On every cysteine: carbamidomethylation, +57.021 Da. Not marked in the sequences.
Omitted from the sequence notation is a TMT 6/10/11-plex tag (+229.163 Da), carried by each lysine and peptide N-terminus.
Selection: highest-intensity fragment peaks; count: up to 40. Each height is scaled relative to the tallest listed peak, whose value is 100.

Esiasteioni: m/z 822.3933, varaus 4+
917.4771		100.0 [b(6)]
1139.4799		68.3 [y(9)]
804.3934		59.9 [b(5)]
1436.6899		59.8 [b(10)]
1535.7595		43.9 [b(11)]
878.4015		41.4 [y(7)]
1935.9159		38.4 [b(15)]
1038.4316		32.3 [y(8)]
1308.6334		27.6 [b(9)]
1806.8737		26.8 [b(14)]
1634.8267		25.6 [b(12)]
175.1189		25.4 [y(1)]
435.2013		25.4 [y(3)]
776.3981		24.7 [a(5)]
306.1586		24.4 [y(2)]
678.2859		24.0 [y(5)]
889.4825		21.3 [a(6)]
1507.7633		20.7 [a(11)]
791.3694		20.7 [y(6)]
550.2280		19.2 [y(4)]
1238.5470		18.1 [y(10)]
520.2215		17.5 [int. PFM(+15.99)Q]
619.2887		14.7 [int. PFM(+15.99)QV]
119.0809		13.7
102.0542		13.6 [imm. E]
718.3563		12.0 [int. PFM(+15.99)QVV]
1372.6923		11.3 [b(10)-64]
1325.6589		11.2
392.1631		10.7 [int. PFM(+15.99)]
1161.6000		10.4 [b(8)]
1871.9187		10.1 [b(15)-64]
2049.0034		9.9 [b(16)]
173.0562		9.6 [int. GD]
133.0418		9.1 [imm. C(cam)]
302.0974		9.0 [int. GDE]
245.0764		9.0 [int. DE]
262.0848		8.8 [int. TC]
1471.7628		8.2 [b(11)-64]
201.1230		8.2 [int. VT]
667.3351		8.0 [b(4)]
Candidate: GHENHIPFM(+15.99)QVVGDELVTCSLQDEMR
Confidence: 0.99
Lower-ranked matches: -
Modified residues: oxidation on M9
Mass error: +0.6 ppm
Matched intensity: 97%
Bonds covered: 20 of 25
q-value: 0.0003
Species: Nematostella vectensis
Neutral mass: 3285.544 Da
Residues whose order the peaks leave open: G1-N4, P7-F8, G13-D14

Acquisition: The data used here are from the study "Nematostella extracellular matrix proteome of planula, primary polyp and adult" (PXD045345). The sample was obtained from Nematostella vectensis. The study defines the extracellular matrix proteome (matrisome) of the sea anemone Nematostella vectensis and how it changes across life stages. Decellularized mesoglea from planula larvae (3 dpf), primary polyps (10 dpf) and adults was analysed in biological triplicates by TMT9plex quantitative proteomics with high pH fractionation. Sample details: material: decellularized mesoglea (extracellular matrix). Digestion of the proteins employed trypsin. The instrument was Q Exactive.